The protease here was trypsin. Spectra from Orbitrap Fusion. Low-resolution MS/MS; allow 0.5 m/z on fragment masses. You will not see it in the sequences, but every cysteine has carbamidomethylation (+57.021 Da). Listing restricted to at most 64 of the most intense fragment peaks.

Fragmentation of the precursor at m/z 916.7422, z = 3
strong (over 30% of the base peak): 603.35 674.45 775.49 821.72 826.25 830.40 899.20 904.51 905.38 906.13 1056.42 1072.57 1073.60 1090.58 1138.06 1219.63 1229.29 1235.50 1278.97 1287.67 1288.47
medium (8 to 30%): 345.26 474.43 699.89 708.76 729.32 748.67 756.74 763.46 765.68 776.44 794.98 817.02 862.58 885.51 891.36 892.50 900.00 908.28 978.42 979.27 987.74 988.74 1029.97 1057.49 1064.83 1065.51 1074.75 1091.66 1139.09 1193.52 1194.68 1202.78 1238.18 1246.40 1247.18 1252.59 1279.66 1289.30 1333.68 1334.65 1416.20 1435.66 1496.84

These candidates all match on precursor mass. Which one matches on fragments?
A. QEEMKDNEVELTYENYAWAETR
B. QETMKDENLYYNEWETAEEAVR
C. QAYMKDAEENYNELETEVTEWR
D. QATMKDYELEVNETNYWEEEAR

Best fit: B

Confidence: high
Fragment ions: 345.26 is y3, 474.43 is y4, 603.35 is y5, 674.45 is y6, 708.76 is b11^2, 765.68 is b12^2, 775.49 is y7, 776.44 is y7+i, 904.51 is y8, 987.74 is b15^2, 1072.57 is b9-NH3 or y9-H2O, 1073.60 is b17^2, 1090.58 is y9, 1091.66 is y9+i, 1138.06 is b18^2, 1193.52 is b19-H2O^2, 1202.78 is b19^2, 1219.63 is y10, 1229.29 is b20-H2O^2, 1238.18 is b20^2, 1246.40 is y20^2, 1252.59 is b10, 1287.67 is b21^2, 1333.68 is y11, 1334.65 is y11+i, 1496.84 is y12